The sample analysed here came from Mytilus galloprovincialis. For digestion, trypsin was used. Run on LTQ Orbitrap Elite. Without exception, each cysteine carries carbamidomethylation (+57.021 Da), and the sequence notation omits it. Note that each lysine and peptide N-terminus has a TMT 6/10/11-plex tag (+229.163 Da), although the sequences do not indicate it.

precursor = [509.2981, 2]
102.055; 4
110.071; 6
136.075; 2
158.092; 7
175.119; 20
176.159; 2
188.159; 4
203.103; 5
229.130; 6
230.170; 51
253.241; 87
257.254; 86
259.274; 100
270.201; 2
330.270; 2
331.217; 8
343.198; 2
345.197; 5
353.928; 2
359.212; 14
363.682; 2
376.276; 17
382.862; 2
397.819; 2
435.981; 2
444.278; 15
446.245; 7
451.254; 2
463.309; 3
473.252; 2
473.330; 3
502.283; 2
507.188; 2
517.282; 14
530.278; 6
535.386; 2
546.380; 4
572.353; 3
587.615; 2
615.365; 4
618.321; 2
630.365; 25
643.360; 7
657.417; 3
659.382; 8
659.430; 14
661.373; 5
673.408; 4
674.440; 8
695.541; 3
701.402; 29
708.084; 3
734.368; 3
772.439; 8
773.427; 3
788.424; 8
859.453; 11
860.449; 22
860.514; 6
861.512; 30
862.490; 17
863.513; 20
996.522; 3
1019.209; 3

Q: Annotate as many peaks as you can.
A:
102.06,imm(E)
158.09,y1-NH3
175.12,y1
229.13,y2-NH3
230.17,tag ion
331.22,a1
359.21,b1
446.25,b2
517.28,b3
572.35,y6
630.37,b4
659.38,y7
673.41,a5
701.40,b5
772.44,b6

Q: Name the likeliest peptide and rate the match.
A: ESALAAAR
Confidence: near certain, 99%

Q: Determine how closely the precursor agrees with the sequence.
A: The theoretical value, m/z 509.2982, yields a relative error of -0.1 ppm.

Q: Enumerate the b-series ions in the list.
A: b1, b2, b3, b4, b5 and b6.